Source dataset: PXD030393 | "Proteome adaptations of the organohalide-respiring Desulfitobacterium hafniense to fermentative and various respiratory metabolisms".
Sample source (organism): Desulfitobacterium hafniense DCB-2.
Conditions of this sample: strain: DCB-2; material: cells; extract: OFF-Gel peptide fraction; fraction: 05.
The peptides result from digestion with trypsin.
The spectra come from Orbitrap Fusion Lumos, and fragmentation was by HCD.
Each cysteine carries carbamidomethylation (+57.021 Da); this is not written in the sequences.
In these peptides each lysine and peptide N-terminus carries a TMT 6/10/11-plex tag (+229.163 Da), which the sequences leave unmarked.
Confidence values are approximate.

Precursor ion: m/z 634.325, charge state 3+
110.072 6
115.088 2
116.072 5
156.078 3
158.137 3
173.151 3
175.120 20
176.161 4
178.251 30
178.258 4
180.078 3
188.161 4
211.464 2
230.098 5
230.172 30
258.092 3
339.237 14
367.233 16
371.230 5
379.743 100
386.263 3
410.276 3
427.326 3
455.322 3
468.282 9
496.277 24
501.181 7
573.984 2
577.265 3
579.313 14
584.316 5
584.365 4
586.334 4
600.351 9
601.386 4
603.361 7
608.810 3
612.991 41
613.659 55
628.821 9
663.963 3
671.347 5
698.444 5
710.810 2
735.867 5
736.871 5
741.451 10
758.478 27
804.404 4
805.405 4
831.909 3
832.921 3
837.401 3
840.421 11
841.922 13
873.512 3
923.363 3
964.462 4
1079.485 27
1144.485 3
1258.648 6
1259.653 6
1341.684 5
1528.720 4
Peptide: HEM[Oxidation]PCQDPKER 99%
Theoretical neutral mass: 1899.9337 Da | Intensity explained: 59% | Cleavages seen: 6 of 10 | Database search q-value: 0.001 | Species: Desulfitobacterium hafniense | Precursor neutral mass: 1899.953 Da
Labelled peaks: y4++ = 379.743, p-CH4SO+++ = 612.991, tag ion = 230.172, b7-CH4SO+ = 1079.485, y4+ = 758.478, b2+ = 496.277, y1+ = 175.120, b1+ = 367.233, b3-CH4SO+ = 579.313, a1+ = 339.237, y4-NH3+ = 741.451, a2+ = 468.282, internal PCQD = 501.181, Imm-H = 110.072, y8+ isotope = 1259.653, y8+ = 1258.648, y4-NH3++ = 371.230, y9-CH4SO+ = 1341.684, internal PKE = 584.365, b6-CH4SO+ = 964.462, y5+ = 873.512